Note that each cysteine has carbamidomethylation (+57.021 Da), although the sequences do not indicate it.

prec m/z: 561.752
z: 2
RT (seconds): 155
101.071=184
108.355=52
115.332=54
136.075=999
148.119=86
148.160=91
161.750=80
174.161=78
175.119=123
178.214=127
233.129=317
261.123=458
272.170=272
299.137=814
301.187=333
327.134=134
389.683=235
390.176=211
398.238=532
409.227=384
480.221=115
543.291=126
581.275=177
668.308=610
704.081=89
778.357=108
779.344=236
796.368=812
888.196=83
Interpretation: YYQSGDHPR 99%
Modified residues: none; Chemical formula: C49H67N15O16; Calculated monoisotopic mass: 1121.4890 Da; Backbone bonds with an ion: 7 of 8; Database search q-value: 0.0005; Residues whose order the peaks leave open: G5-D6
Peak assignments:
mz,ion
101.07,imm Q
136.08,imm Y
175.12,y1
272.17,y2
299.14,a2
327.13,b2
389.68,y7-H2O++
390.18,y7-NH3++
409.23,y3
480.22,y8++
581.28,y5
668.31,y6
778.36,y7-H2O
779.34,y7-NH3
796.37,y7

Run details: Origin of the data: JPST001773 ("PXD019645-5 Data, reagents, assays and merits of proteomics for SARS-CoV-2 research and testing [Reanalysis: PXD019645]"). Digestion: trypsin. Analysis was carried out on Orbitrap Fusion Lumos.